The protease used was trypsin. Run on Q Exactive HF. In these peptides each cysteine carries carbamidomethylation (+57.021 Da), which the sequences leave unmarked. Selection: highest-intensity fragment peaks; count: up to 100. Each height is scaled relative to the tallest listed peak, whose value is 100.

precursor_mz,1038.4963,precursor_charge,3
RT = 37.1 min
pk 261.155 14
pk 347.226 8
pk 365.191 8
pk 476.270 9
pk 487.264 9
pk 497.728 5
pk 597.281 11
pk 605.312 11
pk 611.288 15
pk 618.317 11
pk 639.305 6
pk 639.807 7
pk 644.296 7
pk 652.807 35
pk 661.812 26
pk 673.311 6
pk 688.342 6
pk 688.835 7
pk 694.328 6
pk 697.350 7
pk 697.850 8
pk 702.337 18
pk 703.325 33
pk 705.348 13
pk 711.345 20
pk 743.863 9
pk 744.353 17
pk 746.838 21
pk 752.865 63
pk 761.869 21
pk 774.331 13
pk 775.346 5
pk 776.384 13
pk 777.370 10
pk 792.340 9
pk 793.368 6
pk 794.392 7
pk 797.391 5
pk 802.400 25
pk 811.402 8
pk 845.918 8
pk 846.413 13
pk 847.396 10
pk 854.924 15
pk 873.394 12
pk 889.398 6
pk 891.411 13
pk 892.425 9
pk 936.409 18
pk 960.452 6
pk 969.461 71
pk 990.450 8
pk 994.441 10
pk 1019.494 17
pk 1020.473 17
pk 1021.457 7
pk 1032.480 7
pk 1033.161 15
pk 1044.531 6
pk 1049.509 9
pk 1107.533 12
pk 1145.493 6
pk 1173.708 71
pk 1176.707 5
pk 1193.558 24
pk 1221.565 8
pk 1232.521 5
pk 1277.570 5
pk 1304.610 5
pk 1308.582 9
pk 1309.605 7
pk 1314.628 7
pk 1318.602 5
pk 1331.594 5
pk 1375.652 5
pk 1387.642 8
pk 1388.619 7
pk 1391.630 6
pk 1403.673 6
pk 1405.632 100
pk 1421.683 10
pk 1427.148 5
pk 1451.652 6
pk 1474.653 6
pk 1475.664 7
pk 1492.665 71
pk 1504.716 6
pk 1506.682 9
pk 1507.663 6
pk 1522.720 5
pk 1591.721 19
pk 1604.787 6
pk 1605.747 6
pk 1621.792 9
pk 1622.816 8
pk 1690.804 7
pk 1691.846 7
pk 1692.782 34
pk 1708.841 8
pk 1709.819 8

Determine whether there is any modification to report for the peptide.
Negative.

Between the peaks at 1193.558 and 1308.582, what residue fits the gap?
The step is 115.024; aspartate (D) has residue mass 115.027 and matches it.

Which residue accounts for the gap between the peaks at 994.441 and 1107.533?
The residue mass of leucine or isoleucine (L/I) is 113.084, which matches the gap of 113.092.

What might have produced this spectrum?
INHNGHTGYLNTVTVSPDGSLCASGGKDNK
Reliability: 99%
Also possible: none found

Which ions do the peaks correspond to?
y14 1405.632
y15 1492.665
b14-H2O^2 752.865
b12-H2O^2 652.807
y17 1692.782
y14^2 703.325
b12^2 661.812
b15-H2O^2 802.400
y12 1193.558
y15^2 746.838
b14^2 761.869
b13^2 711.345
y16 1591.721
b13-H2O^2 702.337
y9 936.409
b11^2 611.288
b16^2 854.924
y2 261.155
y7 705.348
y8 776.384
b16-NH3^2 846.413
b10 1107.533
y6 618.317
y12^2 597.281
b9 994.441
b13 1421.683
y13 1308.582
b15 1621.792
y10 1049.509
b16-H2O^2 845.918
b15^2 811.402
b16 1708.841
b11 1221.565
b3 365.191
y14-H2O 1387.642
y15-H2O iso1 1475.664
y14-NH3 1388.619
b16-H2O 1690.804
y26-NH3^2 1309.605
precursor-H2O^3 1032.480
y15-H2O 1474.653
b13-H2O 1403.673
b6 673.311
b15-NH3 1604.787
b14-H2O 1504.716
b14 1522.720
b9^2 497.728
b12-H2O 1304.610
b28^2 1427.148

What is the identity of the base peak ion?
m/z 1405.632 is identified as y14, representing the last 14 residues (PDGSLCASGGKDNK), charge 1+.

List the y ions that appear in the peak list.
y2, y6, y7, y8, y9, y10, y12, y13, y14, y15, y16 and y17.

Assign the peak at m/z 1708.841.
m/z: 1708.841 | Ion: b16 | Description: the first 16 residues (INHNGHTGYLNTVTVS), charge 1+

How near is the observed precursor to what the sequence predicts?
The expected m/z is 1038.4950, making the error +1.2 ppm.